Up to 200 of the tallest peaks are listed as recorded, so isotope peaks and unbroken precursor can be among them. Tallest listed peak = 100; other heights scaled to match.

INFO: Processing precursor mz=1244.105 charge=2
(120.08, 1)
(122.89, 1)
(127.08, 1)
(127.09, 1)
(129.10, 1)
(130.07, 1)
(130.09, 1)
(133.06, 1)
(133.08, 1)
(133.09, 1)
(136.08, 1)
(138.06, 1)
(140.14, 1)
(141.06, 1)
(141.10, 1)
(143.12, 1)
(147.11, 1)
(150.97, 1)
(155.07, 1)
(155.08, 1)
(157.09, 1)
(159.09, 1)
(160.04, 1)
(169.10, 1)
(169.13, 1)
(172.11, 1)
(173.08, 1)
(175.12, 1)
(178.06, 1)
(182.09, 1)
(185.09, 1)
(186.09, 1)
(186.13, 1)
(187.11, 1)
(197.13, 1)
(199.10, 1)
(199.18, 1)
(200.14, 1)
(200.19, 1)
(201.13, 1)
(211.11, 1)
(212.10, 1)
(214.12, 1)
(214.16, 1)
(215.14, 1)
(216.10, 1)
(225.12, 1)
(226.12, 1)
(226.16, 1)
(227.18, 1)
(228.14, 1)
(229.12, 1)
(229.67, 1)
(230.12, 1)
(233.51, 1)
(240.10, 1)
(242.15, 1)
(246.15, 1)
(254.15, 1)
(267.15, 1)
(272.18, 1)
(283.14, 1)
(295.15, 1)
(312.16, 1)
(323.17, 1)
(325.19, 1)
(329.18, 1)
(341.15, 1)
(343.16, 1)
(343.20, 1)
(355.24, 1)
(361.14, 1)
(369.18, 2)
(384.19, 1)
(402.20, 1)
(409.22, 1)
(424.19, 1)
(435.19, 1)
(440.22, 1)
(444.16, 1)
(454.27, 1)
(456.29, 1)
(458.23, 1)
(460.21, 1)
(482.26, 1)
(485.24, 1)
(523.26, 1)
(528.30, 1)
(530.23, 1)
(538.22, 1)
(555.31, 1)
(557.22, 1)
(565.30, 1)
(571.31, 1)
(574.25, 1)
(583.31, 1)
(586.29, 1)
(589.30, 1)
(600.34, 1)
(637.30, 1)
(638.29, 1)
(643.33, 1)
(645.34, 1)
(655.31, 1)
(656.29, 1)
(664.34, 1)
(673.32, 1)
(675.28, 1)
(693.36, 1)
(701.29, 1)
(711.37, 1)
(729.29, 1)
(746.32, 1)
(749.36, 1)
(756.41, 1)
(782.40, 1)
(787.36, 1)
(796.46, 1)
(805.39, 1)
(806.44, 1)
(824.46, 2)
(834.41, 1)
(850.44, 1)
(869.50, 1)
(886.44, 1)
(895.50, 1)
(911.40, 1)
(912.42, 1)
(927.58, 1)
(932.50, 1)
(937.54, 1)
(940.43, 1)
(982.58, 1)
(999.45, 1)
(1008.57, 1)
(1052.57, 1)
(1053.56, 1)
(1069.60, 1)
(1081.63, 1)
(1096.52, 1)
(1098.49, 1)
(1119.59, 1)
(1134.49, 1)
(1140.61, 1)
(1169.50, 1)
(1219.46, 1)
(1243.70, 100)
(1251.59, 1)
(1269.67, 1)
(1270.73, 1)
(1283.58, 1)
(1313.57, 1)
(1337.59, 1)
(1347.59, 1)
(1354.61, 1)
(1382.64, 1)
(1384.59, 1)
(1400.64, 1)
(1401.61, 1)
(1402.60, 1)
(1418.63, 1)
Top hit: NVSTGDVNVEM[Oxidation]NAAPGVDLTQLLN
Match probability: 0.90
Theoretical neutral mass: 2486.1959 Da
Explained intensity: 11%
Cleavages seen: 10 of 23
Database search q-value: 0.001
From protein: Keratin, type I cytoskeletal 10 (KRT10, P13645)
Measured neutral mass: 2486.195 Da
Stretches of unproven order: N1-V2, S3-T4, G5-D6, E10-A13, P15-L22
Peak identities: 133.06 [y1], 186.13 [a2], 214.12 [b2], 226.12 [int(APG)], 228.14 [y2-H2O], 229.12 [y2-NH3], 246.15 [y2], 254.15 [int(PGV)], 283.14 [b3-H2O], 325.19 [int(APGV)], 343.16 [int(NVE)], 343.20 [int(LTQ)], 355.24 [int(QLL)], 361.14 [int(STGD)], 369.18 [int(PGVD)], 384.19 [b4-H2O], 402.20 [b4], 456.29 [int(LTQL)], 458.23 [int(DLTQ)], 482.26 [int(PGVDL)], 557.22 [b6-NH3], 571.31 [y5-NH3], 574.25 [b6], 583.31 [int(PGVDLT)], 655.31 [b7-H2O], 656.29 [b7-NH3], 673.32 [b7], 787.36 [b8], 886.44 [b9], 1052.57 [y10-NH3], 1069.60 [y10], 1347.59 [b13], 1400.64 [b14-H2O], 1401.61 [b14-NH3], 1418.63 [b14]

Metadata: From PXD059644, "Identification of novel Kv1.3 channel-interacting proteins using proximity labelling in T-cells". The sample analysed here came from Homo sapiens. Sample conditions: strain: Jurkat clone E6-1; material: cells; medium: RPMI-1640 with 10% FBS. The proteins underwent trypsin digestion. Mass spectrometer used: Q Exactive. The peak lists were processed by MaxQuant, which moves fragments of known charge to their 1+ m/z.